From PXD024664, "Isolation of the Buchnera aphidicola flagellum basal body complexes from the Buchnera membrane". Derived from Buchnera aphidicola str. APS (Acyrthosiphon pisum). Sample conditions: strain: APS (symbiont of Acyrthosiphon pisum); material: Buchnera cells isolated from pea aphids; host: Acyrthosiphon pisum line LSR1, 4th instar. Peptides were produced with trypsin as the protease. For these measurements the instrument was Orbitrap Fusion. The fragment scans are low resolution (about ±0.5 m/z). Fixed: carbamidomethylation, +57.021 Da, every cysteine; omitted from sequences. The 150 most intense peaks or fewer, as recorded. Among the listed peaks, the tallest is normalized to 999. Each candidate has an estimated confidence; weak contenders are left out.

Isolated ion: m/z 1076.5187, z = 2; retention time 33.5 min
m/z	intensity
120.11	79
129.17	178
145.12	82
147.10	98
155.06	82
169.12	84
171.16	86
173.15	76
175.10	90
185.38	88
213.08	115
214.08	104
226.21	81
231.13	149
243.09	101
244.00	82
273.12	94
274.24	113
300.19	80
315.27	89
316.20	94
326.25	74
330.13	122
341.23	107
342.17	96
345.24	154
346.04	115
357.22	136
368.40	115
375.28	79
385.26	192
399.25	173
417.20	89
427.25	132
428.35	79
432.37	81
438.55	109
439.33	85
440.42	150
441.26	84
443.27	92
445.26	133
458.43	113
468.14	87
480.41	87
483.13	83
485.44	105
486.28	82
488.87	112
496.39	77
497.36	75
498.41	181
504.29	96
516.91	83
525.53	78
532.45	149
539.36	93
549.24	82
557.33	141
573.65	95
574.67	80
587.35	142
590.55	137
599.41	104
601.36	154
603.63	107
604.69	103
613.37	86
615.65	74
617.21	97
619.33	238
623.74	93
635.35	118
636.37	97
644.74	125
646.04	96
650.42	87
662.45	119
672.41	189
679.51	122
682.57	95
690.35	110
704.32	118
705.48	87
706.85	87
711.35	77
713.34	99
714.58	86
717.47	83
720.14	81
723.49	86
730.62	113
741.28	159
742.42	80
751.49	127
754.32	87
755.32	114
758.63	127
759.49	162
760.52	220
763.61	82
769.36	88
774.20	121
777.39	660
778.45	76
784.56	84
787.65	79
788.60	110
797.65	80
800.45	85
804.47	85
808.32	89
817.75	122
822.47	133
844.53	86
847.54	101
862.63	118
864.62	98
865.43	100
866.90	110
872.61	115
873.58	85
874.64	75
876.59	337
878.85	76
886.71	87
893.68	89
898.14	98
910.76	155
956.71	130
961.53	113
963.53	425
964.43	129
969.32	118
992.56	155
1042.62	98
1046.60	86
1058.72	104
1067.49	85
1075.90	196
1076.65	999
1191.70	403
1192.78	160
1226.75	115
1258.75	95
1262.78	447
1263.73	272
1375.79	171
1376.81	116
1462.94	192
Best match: SGETEDASIADLSVGTSSGQIK
How sure: 0.99
Competing matches: none found
Modifications: none; Precursor mass error: +2.3 ppm; Share of listed intensity explained: 28%; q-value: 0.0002; Source protein: Enolase (eno, P57492); Residues the ladder does not order: S1-G2, D11-L12, V14-S17, S18-K22
Assignments:
  532.45 y5
  876.59 y9
  963.53 y10
  1191.70 y12
  1262.78 y13
  1375.79 y14
  1462.94 y15
  145.12 b2
  274.24 b3
  375.28 b4
  504.29 b5
  619.33 b6
  690.35 b7
  777.39 b8
  961.53 b10
  129.17 y1-H2O
  760.52 y8-NH3
  357.22 b4-H2O
  672.41 b7-H2O
  601.36 b6-H2O or y6-H2O
  759.49 y8-H2O or b8-H2O
  778.45 b8 iso1
  964.43 y10 iso1
  1192.78 y12 iso1
  1263.73 y13 iso1
  1376.81 y14 iso1